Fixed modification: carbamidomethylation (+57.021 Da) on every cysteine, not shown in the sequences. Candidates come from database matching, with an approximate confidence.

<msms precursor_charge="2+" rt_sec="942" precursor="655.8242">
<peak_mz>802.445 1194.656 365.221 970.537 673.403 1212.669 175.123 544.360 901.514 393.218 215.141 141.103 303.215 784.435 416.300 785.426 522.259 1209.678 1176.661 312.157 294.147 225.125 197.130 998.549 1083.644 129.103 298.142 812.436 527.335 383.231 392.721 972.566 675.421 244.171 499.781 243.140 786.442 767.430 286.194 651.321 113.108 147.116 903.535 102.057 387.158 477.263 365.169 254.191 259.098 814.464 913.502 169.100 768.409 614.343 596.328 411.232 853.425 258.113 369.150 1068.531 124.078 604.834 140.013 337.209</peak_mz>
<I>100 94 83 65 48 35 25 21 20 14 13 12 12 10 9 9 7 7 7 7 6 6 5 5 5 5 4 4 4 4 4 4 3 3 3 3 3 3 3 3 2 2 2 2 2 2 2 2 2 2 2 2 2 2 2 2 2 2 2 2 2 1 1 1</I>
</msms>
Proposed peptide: ELS[+79.9663]VEEQIKR (prob. 99%)
Monoisotopic mass: 1309.6279 Da
Precursor mass error: +4.5 ppm
Share of listed intensity explained: 46%
Cleavages seen: 6 of 9
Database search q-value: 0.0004
Source protein: LIM domain and actin-binding protein 1 (Lima1, Q9ERG0)
Position in protein: 733-742
Observed mass: 1309.634 Da
Order not shown by the fragments: E1-S3, K9-R10
Marked peaks:
y6 802.445
y8-H3PO4 970.537
y5 673.403
y4 544.360
y7 901.514
a2 215.141
y2 303.215
y6-H2O 784.435
y3 416.300
y6-NH3 785.426
b3-H3PO4 312.157
b2-H2O 225.125
y4-NH3 527.335
y6-H2O²⁺ 392.721
a1 102.057

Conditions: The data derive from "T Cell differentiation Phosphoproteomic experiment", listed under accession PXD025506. Species of origin: Mus musculus. The study asks how T cell receptor, TGF-beta receptor and IL-6 receptor signals combine to shape early kinase signalling during regulatory T cell versus Th17 induction. D10.G4.1 mouse CD4+ T cells were left unactivated or stimulated for 10 min with combinations of CD3/CD28 beads, TGF-beta1 and IL-6 (four biological replicates), and phosphopeptides were quantified label-free. Sample conditions: strain: D10.G4.1 T cell line; material: CD4+ T cells; time: 10 min; medium: RPMI 1640 with 10% fetal bovine serum and IL-2; extract: Fe-NTA phosphopeptide enrichment of tryptic digest. Proteolytic enzyme: trypsin. Recorded on Q Exactive HF.